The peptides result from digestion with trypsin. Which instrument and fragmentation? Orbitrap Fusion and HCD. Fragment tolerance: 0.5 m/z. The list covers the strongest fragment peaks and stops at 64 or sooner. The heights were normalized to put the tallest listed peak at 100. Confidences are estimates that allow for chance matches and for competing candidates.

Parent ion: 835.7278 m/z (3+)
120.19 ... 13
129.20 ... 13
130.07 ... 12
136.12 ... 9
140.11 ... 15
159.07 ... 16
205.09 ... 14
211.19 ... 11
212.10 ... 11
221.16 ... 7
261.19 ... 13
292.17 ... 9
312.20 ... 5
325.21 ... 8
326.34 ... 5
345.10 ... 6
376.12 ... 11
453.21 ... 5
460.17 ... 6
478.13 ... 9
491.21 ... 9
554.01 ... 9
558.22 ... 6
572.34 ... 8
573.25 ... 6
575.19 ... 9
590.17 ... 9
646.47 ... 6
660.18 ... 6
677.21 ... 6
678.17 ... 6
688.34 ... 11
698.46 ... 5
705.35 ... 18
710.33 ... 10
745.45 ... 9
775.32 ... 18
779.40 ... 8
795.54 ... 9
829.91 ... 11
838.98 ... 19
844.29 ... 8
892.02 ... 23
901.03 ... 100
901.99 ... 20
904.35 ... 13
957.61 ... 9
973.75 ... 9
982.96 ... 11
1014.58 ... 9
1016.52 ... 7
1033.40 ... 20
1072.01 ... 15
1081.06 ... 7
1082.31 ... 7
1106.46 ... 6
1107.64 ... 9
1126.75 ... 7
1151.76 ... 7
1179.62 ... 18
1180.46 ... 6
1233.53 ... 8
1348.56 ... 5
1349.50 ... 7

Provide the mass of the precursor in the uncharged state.
The neutral mass is 2504.162 Da, from (m/z − 1.00728) × 3.

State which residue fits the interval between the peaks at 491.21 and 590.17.
Delta = 98.96; match: valine (V) (residue mass 99.07).

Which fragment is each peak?
261.19	y_3+ +GGK
376.12	y_4+ +D
491.21	y_5+ +D
590.17	y_6+ +V
775.32	y_8+ +GQ
904.35	y_9+ +E
1033.40	y_10+ +E
1233.53	y_12+ +SL
1348.56	y_13+ +D
795.54	y_15++ +LK
901.03	y_17++ +PN
957.61	y_18++ +I
1014.58	y_19++ +N
1072.01	y_20++ +D
1107.64	y_21++ +A
1179.62	y_23++ +GS
205.09	b_2+ +FG
292.17	b_3+ +S
478.13	b_5+ +AD
705.35	b_7+ +NI
1151.76	b_22++
572.34	y_6-H2O+
892.02	y_17-H2O++
345.10	b_4-H2O+
460.17	b_5-H2O+
575.19	b_6-NH3+
688.34	b_7-NH3+
829.91	parent-H2O+++

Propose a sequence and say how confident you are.
FGSADNIPNLKDSLEEGQVDDGGK 99%